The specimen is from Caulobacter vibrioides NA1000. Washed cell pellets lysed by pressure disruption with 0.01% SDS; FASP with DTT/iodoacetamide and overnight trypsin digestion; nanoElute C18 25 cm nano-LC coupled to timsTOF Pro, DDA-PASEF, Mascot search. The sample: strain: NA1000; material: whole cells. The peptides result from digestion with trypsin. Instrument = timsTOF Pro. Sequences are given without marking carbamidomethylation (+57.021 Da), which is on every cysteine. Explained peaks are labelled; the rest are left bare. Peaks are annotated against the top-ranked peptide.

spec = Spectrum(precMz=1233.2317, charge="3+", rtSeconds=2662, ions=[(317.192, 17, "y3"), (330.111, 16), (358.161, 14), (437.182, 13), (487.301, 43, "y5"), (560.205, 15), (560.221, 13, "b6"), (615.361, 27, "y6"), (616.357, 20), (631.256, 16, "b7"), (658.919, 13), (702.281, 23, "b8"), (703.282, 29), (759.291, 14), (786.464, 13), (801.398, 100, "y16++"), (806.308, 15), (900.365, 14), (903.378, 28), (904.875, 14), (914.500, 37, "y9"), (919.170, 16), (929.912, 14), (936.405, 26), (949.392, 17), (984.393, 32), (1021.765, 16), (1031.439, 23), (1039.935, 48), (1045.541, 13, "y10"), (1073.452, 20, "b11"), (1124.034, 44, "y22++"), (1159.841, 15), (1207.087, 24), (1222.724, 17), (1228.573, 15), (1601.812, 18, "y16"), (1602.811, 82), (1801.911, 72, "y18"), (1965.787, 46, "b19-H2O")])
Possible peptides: {"AAACDAAAEELSQYGECVSLPGDVSTMEGIQGLAAR": "probable, 90%"}
Modifications: only the fixed ones | Molecular formula: C152H245N43O58S3 | Precursor error: +0.7 ppm | Matched intensity: 47% | Protein: D-xylose 1-dehydrogenase (CCNA_01642, A0A0H3C8G0) | Residues: 44-79 | Taxon: Caulobacter vibrioides | Order not fixed by the main ion series: A1-A6, E9-L11, S12-Y14, G15-V18, S19-L20, P21-T26, E28-I30, G32-L33, A34-R36